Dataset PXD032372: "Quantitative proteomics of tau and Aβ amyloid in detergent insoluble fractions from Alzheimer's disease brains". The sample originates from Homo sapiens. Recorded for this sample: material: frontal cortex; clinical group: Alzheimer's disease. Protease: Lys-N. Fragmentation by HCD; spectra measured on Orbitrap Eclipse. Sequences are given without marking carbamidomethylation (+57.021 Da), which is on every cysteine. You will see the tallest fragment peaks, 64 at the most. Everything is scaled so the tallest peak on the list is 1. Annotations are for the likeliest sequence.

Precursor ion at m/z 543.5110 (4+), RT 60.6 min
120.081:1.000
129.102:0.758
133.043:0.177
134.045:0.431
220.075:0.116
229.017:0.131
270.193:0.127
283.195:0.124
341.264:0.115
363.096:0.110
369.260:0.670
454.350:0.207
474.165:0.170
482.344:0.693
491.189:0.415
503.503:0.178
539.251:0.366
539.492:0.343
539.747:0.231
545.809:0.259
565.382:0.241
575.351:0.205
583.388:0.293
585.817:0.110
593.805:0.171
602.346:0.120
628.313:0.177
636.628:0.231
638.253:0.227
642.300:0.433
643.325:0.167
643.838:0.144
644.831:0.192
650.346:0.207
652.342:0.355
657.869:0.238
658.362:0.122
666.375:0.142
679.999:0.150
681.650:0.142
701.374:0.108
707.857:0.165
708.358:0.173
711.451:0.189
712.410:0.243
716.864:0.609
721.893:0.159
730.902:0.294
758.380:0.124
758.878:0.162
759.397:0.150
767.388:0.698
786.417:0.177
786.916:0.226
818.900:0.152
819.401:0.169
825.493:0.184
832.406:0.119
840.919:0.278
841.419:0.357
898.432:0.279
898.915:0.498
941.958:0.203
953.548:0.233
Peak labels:
mz,ion
134.045,y1 +D
652.342,y10^2
716.864,y11^2 +E
767.388,y12^2 +T
840.919,y13^2 +F
898.432,y14^2 +D
941.958,y15^2 +S
628.313,y15^3
681.650,y16^3 +C
491.189,b4
638.253,b5 +F
642.300,b15^3
679.999,b16^3 +L
643.325,y10-18^2
643.838,y10-17^2
707.857,y11-18^2
708.358,y11-17^2
758.380,y12-18^2
758.878,y12-17^2
832.406,y13-17^2
474.165,b4-17
539.251,precursor-17^4
363.096,int CSD
120.081,Imm-F
133.043,Imm-C(cam)
841.419,y13^2 M+1
Possible sequences: {"KCSDFTEEICRRVKDLD": "high"}
Modifications: only the fixed ones; Molecular formula: C89H147N27O32S2; Monoisotopic mass: 2170.0147 Da; Intensity explained: 46%; Backbone bonds with an ion: 9 of 16; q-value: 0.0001; Protein match: Isocitrate dehydrogenase [NAD] subunit alpha, mitochondrial (IDH3A, P50213); Protein's organism: Homo sapiens; Neutral mass: 2170.015 Da; Stretches of unproven order: E8-D15